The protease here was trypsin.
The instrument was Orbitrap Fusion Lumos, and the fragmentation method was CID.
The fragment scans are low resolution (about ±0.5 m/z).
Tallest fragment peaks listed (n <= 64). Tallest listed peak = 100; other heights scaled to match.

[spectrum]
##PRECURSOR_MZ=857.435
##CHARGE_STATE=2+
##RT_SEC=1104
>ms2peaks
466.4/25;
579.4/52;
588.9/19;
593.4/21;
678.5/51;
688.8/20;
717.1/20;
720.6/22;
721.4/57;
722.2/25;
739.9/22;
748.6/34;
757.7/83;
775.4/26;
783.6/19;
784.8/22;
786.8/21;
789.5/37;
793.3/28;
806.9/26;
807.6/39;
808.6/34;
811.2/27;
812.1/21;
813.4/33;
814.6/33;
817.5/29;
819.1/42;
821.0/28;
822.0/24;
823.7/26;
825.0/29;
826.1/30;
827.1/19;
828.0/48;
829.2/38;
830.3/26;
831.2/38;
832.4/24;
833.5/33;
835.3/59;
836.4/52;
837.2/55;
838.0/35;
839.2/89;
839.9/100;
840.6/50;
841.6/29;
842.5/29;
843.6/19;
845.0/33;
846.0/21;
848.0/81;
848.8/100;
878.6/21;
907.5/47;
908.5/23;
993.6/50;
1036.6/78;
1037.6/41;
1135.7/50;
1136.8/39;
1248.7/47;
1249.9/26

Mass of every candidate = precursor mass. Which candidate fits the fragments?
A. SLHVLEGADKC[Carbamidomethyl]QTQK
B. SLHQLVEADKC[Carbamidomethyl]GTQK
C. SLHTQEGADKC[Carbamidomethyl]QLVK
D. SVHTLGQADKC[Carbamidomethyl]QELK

B - SLHQLVEADKC[Carbamidomethyl]GTQK.

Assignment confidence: secure
Peaks accounted for: y5+ at 593.4; y6+ at 721.4; y8+ at 907.5; y9+ at 1036.6; y10+ at 1135.7; y11+ at 1248.7; y13++ at 757.7; b4+ at 466.4; b5+ at 579.4; b6+ at 678.5; b7+ at 807.6; b8+ at 878.6; b9+ at 993.6; b13++ at 720.6; precursor-H2O++ at 848.8; y6+ isotope at 722.2; y8+ isotope at 908.5; y9+ isotope at 1037.6; y10+ isotope at 1136.8; y11+ isotope at 1249.9